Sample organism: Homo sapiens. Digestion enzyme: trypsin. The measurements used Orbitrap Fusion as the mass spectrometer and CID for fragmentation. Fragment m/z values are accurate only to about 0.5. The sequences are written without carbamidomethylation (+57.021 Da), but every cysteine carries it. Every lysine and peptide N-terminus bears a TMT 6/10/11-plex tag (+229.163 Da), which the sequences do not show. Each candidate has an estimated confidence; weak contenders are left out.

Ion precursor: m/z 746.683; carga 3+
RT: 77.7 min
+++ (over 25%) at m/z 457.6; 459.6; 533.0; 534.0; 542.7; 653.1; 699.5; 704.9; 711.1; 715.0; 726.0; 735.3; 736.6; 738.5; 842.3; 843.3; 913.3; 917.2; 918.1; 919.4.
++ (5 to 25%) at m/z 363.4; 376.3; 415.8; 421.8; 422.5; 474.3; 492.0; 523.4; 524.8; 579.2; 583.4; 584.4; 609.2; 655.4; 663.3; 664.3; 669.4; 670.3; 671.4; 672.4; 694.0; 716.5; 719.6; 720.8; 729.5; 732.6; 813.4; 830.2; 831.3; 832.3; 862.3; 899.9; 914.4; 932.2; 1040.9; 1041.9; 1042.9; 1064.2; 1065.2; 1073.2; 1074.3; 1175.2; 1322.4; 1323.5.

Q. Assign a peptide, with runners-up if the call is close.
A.
1) EDPTAVACTFSCM(ox)M(ox)K, confident

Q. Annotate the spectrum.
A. 376.3 is y1; 670.3 is y3; 830.2 is y4; 415.8 is y4²⁺; 917.2 is y5; 1064.2 is y6; 583.4 is y7²⁺; 663.3 is y8²⁺; 474.3 is b2; 842.3 is b6; 913.3 is b7; 457.6 is b7²⁺; 1073.2 is b8; 704.9 is b11²⁺; 914.4 is b7+i

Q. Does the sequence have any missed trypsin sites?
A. No missed sites.

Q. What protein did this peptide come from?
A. Coatomer subunit gamma-1 (COPG1, Q9Y678), residues 715 to 729.

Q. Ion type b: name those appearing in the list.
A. b2, b6, b7, b8 and b11.

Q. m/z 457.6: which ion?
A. The peak at m/z 457.6 belongs to b7²⁺, i.e. the first 7 residues (EDPTAVA), charge 2+.